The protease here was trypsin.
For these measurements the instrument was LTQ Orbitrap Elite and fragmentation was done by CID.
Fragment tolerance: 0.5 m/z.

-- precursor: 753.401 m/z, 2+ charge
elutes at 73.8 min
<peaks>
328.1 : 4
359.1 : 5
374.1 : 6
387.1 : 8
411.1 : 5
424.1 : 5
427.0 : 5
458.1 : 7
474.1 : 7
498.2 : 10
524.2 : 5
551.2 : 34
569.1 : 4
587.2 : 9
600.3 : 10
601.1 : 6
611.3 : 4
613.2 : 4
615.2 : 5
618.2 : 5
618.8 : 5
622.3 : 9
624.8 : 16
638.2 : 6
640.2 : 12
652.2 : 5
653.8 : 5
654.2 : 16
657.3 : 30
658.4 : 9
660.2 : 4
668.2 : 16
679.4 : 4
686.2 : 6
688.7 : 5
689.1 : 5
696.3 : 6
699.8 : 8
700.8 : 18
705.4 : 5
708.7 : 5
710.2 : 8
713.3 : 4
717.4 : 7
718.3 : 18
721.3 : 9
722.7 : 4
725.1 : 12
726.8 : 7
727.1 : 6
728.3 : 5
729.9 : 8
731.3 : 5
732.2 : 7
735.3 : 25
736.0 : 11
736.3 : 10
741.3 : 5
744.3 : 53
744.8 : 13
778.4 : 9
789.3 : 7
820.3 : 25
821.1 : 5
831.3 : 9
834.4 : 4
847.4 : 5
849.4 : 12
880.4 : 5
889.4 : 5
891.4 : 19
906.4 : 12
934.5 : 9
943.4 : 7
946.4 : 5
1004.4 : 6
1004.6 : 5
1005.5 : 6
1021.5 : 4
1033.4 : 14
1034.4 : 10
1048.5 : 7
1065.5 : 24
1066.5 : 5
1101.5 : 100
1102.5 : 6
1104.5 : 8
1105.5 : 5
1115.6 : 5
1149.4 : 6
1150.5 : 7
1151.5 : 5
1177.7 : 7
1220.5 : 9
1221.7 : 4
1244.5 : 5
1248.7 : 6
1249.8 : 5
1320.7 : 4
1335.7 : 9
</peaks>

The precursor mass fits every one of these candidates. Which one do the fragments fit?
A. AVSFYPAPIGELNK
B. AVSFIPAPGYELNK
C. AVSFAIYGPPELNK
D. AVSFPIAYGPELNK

D, that is, AVSFPIAYGPELNK.

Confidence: near certain, 99%
Interpreted peaks:
| m/z | ion |
|---|---|
| 374.1 | y(3) |
| 387.1 | b(4)-H2O |
| 474.1 | a(5) |
| 551.2 | y(10)^2 |
| 587.2 | a(6) |
| 600.3 | y(5) |
| 615.2 | b(6) |
| 624.8 | y(11)^2 |
| 640.2 | y(6)-NH3 |
| 657.3 | y(6) |
| 658.4 | y(6) M+1 |
| 668.2 | y(12)^2 or b(7)-H2O |
| 686.2 | b(7) |
| 718.3 | y(13)^2 |
| 744.3 | prec-H2O^2 |
| 820.3 | y(7) |
| 821.1 | y(7) M+1 |
| 831.3 | b(8)-H2O |
| 849.4 | b(8) |
| 891.4 | y(8) |
| 906.4 | b(9) |
| 1004.4 | y(9) |
| 1101.5 | y(10) |
| 1102.5 | y(10) M+1 |
| 1104.5 | a(11) |
| 1335.7 | y(12) |